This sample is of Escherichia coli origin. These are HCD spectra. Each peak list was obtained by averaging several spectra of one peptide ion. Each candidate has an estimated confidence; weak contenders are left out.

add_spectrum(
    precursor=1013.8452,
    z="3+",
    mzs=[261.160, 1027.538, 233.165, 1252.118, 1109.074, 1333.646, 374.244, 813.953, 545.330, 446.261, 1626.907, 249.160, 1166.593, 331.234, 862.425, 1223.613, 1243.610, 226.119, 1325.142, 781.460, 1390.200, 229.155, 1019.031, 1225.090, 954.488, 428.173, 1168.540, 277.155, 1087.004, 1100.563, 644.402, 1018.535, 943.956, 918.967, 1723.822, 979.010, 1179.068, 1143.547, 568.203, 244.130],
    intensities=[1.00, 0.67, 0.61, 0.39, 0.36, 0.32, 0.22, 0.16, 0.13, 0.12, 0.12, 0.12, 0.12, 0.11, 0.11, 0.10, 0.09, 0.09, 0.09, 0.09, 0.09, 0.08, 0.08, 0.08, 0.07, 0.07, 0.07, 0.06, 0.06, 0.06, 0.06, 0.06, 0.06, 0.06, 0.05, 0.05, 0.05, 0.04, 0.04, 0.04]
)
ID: LFIYGNDYPTNDGTGVRDFIHVVDLAK
Confidence: secure
Molecular formula: C139H207N35O42
Share of listed intensity explained: 86%
Peak labels: 233.165 a2, 249.160 internal-IY-CO, 261.160 b2, 277.155 internal-IY, 331.234 y3, 374.244 b3, 428.173 internal-PTND, 446.261 y4, 545.330 y5, 644.402 y6, 781.460 y7, 813.953 y15^2, 979.010 y18^2, 1018.535 y19-H2O^2, 1019.031 y19-NH3^2, 1027.538 y19^2, 1100.563 y20-NH3^2, 1109.074 y20^2, 1166.593 y21^2, 1223.613 y22^2, 1243.610 y23-NH3^2, 1252.118 y23^2, 1325.142 y24-NH3^2, 1333.646 y24^2, 1390.200 y25^2, 1626.907 y15